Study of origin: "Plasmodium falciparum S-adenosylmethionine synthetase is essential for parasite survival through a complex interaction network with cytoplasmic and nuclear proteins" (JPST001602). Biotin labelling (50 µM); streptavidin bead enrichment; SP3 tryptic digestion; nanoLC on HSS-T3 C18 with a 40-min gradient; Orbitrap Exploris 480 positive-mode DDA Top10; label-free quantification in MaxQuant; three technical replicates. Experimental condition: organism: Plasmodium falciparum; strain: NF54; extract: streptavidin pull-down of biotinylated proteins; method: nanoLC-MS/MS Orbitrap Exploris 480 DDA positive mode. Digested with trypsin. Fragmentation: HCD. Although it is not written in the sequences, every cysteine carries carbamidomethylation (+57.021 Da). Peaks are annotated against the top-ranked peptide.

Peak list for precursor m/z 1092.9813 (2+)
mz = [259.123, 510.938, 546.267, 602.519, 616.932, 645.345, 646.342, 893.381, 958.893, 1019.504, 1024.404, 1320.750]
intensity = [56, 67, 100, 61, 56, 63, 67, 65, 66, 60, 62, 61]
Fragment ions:
546.27  y5
Proposed sequence: NAQSPNNDNDQNEVVGANER
Probability: 0.60
Close rivals: other - 0.40